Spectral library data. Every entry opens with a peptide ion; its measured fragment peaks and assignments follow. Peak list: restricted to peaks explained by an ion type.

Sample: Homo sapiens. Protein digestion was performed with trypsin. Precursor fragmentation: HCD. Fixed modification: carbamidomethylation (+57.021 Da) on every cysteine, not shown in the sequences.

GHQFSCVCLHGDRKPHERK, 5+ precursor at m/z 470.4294
120.0804 100 imm(F)
630.3364 100 y10++
511.5977 91 y12+++
766.8927 87 y12++
323.1444 80 b3
544.6204 72 y13+++
195.0868 70 b2
561.8072 68 y9++
133.0425 55 imm(C(cam))
232.1102 54 int CV-CO
110.0711 53 imm(H)
420.5598 47 y10+++
597.9635 46 y14+++
686.8777 38 y11++
260.1049 26 int CV
539.2336 24 b5-H2O
666.3650 23 y5
475.7834 22 y7++
557.2437 21 b5
717.2738 19 b6
305.1341 18 b3-H2O
458.2544 15 y11+++
699.2633 14 b6-H2O
279.1256 14 b5++
167.0920 14 a2
758.3821 13 y12-NH3++
248.0687 13 int SC
129.1018 12 y1-H2O
420.1348 11 int CVC
621.8249 11 y10-NH3++
Match confidence: 99%

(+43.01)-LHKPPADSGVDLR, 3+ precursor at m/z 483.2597
288.2028 100 y2
646.3517 39 y6
129.1021 31 a1
559.3197 25 y5
761.3780 22 y7
403.2294 20 y3
175.1190 20 y1
513.7640 18 y10++
1026.5217 17 y10
929.4677 15 y9
266.1613 14 a2
251.1500 13 b4-H2O++
832.4155 12 y8
294.1559 11 b2
381.1763 11 int PPAD
422.2505 9 b3
431.2296 7 y12+++
271.1759 7 y2-NH3
502.3007 6 y4
465.2359 6 y9++
158.0924 6 y1-NH3
519.3058 5 b4
386.2039 4 y3-NH3
577.8138 4 y11++
272.1247 4 int GVD
405.2258 4 b3-NH3
401.7144 4 b7++
157.0972 4 b1
743.3713 4 y7-H2O
525.2335 3 int PPADSG
Match confidence: 99%